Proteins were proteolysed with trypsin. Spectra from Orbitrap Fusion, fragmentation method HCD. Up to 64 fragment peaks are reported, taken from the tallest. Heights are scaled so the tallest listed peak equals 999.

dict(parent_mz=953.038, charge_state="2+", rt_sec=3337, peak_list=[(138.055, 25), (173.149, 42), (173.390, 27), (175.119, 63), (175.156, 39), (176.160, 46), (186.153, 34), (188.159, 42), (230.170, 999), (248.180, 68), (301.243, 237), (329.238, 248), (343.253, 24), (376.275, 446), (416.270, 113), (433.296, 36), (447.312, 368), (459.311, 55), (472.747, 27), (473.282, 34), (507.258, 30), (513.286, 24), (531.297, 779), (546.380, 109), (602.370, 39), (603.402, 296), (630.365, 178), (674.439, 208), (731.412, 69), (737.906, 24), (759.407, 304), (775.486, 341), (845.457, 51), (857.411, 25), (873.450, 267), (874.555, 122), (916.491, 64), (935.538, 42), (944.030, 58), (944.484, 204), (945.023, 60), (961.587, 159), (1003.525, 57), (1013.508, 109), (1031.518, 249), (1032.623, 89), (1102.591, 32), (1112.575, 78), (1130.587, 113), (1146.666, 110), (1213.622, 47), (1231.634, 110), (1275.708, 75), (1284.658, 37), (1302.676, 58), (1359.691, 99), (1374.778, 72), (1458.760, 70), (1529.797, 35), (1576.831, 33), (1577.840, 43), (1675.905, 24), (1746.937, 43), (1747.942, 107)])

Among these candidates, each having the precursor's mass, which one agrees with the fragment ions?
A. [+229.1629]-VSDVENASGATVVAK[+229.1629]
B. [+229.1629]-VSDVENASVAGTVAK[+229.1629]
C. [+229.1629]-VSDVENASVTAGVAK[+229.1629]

Choose C, [+229.1629]-VSDVENASVTAGVAK[+229.1629].

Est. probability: 0.99
Labelled peaks: intact tag (230.17), b3+ (531.30), y1+ (376.28), y2+ (447.31), y6+ (775.49), b5+ (759.41), y4+ (603.40), b6+ (873.45), b8+ (1031.52), b1+ (329.24), a1+ (301.24), y5+ (674.44), b7+ (944.48), b4+ (630.37), y8+ (961.59), y7+ (874.56), b9+ (1130.59), b2+ (416.27), y10+ (1146.67), b10+ (1231.63), b8-H2O+ (1013.51), y3+ (546.38), b12+ (1359.69), y9+ (1032.62), b9-H2O+ (1112.58), y11+ (1275.71), y12+ (1374.78), b13+ (1458.76), a5+ (731.41), a7+ (916.49), b11+ (1302.68), p-H2O++ (944.03), a8+ (1003.53), a6+ (845.46), b10-H2O+ (1213.62), y14+ M+1 (1577.84), a4+ (602.37), b11-H2O+ (1284.66), b14+ (1529.80), y14+ (1576.83), a9+ (1102.59), b3-H2O+ (513.29)